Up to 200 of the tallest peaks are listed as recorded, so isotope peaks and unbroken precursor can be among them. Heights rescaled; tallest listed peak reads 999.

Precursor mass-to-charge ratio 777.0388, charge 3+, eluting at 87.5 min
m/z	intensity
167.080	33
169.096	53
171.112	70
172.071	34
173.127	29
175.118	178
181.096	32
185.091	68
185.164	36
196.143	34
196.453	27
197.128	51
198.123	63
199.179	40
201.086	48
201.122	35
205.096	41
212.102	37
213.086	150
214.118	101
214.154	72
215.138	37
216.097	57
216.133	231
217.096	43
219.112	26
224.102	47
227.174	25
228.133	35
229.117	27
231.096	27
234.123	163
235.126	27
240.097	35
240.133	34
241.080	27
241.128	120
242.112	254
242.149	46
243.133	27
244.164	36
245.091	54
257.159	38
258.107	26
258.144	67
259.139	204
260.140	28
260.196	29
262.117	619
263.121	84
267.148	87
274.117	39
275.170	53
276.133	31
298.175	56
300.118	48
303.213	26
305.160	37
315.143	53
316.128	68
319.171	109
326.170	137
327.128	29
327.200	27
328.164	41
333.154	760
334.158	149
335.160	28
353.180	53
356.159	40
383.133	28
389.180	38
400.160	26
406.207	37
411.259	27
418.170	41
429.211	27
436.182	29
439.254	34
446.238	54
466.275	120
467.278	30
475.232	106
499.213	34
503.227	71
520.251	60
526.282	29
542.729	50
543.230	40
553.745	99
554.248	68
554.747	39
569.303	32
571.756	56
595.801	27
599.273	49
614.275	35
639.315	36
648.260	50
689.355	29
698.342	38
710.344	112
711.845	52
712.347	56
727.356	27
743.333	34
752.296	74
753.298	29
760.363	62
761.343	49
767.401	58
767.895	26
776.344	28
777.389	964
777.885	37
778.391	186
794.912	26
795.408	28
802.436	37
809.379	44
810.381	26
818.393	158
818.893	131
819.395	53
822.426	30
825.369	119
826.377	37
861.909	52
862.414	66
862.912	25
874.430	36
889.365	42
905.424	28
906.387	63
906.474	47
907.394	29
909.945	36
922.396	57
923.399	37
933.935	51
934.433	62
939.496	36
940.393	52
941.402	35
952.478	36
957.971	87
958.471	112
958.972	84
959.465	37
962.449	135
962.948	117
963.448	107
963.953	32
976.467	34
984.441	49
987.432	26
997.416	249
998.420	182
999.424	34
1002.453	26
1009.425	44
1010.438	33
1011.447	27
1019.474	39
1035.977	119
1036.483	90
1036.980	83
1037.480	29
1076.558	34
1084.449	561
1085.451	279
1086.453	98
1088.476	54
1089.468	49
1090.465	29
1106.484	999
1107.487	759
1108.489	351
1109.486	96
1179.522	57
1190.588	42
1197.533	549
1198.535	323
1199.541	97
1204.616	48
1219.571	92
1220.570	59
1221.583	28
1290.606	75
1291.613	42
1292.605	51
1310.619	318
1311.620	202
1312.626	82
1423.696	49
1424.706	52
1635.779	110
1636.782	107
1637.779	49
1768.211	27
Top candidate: TR(cit)FGGSSPDIILSGDDEDYKR 90%
Theoretical neutral mass: 2328.0870 Da; Precursor error: +3.3 ppm; Cleavages seen: 17 of 20; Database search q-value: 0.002; Source protein: AHNAK nucleoprotein (AHNAK, A0A671VWS5); Species: Sparus aurata; Residues the ladder does not order: T1-R2, P8-D9, E17-D18
Ion assignments: y1 at 175.118, internal LSG-H2O at 240.133, b2-H2O at 241.128, b2-NH3 at 242.112, internal LSG at 258.144, b2 at 259.139, b2 isotope at 260.140, internal FGG at 262.117, internal FGG isotope at 263.121, internal SPD at 300.118, y2 at 303.213, internal PDI at 326.170, b3-NH3 at 389.180, b3 at 406.207, internal PDII at 439.254, y3 at 466.275, y3 isotope at 467.278, y8^2 at 499.213, b5-NH3 at 503.227, b5 at 520.251, y9^2 at 542.729, y9^2 isotope at 543.230, y10^2 at 599.273, y5 at 710.344, y12^2 at 712.347, y14^2 at 818.393, y14^2 isotope at 818.893, y14^2 2nd isotope at 819.395, y6 at 825.369, y6 isotope at 826.377, y15^2 at 861.909, y15^2 isotope at 862.414, y15^2 2nd isotope at 862.912, b9-NH3 at 889.365, y16^2 at 905.424, b9 at 906.387, b9 isotope at 907.394, y17^2 at 933.935, y17^2 isotope at 934.433, y7 at 940.393, y7 isotope at 941.402, y18^2 at 962.449, y18^2 isotope at 962.948, y18^2 2nd isotope at 963.448, y18^2 3rd isotope at 963.953, y8 at 997.416, y8 isotope at 998.420, y8 2nd isotope at 999.424, b10-NH3 at 1002.453, b10 at 1019.474, y19^2 at 1035.977, y19^2 isotope at 1036.483, y19^2 2nd isotope at 1036.980, y19^2 3rd isotope at 1037.480, y9 at 1084.449, y9 isotope at 1085.451, y9 2nd isotope at 1086.453, y10-H2O at 1179.522, y10 at 1197.533, y10 isotope at 1198.535, y10 2nd isotope at 1199.541, y11-H2O at 1292.605, y11 at 1310.619, y11 isotope at 1311.620, y11 2nd isotope at 1312.626, y12 at 1423.696, y12 isotope at 1424.706, y14 at 1635.779, y14 isotope at 1636.782, y14 2nd isotope at 1637.779

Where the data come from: Origin (species): Sparus aurata. Sample conditions: material: skin mucus; treatment: hypoxia. Proteins were cut into peptides with trypsin. These spectra were measured on Q Exactive.